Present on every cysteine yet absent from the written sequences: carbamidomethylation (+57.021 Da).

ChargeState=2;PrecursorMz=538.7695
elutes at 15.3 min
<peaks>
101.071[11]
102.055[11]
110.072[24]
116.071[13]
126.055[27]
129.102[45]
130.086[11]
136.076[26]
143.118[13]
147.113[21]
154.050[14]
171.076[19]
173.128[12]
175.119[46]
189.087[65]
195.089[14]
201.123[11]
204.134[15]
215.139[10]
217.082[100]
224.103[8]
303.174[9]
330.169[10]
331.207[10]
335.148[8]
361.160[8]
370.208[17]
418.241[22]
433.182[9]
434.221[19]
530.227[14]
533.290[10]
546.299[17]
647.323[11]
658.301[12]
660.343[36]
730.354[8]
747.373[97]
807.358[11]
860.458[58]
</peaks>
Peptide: SELSNQSGVR, probability 99%
Modifications: none; Formula: C42H73N15O18; Mass error: -1.3 ppm; Matched intensity: 57%; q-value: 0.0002; Neutral mass: 1075.524 Da; Order not shown by the fragments: S1-E2, G8-V9
Labelled peaks: y1 = 175.119, y3 = 331.207, y4 = 418.241, y5 = 546.299, y6 = 660.343, y7 = 747.373, y8 = 860.458, b2 = 217.082, b3 = 330.169, y7-NH3 = 730.354, a2 = 189.087, internal LS-CO = 173.128, internal LS = 201.123, Q immonium = 101.071, E immonium = 102.055

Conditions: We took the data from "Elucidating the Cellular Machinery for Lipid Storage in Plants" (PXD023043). The material is from Nicotiana benthamiana. Sample details: material: leaf GFP affinity capture eluate; extract: GFP-Trap pull-down, in-gel trypsin digest. Peptides were generated by digestion with trypsin. Recorded on Q Exactive.